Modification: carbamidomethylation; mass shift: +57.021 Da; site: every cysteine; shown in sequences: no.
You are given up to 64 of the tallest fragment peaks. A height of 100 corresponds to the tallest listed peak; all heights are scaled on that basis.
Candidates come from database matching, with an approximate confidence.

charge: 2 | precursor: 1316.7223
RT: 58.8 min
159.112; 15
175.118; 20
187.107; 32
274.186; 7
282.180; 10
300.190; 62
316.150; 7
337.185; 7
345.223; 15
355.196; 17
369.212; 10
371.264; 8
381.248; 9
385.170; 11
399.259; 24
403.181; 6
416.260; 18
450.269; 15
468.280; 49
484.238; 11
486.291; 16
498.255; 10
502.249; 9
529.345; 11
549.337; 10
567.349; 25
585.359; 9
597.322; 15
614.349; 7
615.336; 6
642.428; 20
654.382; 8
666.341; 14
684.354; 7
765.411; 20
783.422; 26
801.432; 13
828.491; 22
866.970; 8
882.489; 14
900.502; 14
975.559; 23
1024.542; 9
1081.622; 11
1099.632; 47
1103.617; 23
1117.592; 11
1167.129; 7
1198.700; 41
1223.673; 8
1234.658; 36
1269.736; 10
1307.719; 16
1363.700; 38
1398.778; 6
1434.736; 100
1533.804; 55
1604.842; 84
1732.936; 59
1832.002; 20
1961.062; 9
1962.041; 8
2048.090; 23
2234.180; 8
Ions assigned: 1434.736 is y13, 1604.842 is y15, 300.190 is b3, 1732.936 is y16, 1533.804 is y14, 468.280 is b5-H2O, 1099.632 is b11, 1198.700 is b12, 1363.700 is y12, 1234.658 is y11, 187.107 is b2, 783.422 is b8-H2O, 567.349 is b6-H2O, 399.259 is b4, 975.559 is y9, 2048.090 is y19, 1103.617 is y10, 828.491 is y8, 1832.002 is y17, 642.428 is y6, 175.118 is y1, 765.411 is b15^2, 416.260 is y4, 486.291 is b5, 1307.719 is precursor-H2O^2, 159.112 is a2, 345.223 is y3, 900.502 is b9, 882.489 is b9-H2O, 801.432 is b8, 1117.592 is y21^2, 529.345 is y5, 1081.622 is b11-H2O, 282.180 is b3-H2O, 1269.736 is b13, 381.248 is b4-H2O, 585.359 is b6, 1961.062 is y18, 1024.542 is y19^2, 2234.180 is y21, 1223.673 is y23^2, 866.970 is y16^2, 371.264 is a4, 654.382 is b7-H2O, 1167.129 is y22^2, 274.186 is y2, 316.150 is internal VSE, 403.181 is internal SVSE, 1398.778 is b14
Matches:
1) SVLVSVSEVKAVAEMQFGELLAAVR | 0.99
Mods: none; Calculated mass: 2631.4306 Da; Precursor mass error: -0.2 ppm; Matched intensity: 88%; Source protein: Tripartite motif-containing protein 16 (TRIM16, O95361); Organism: Homo sapiens; Measured neutral mass: 2631.430 Da; Order taken from the database: S1-V2, G18-E19

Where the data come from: The material is from Homo sapiens. The digestion used trypsin. Which fragmentation method? HCD.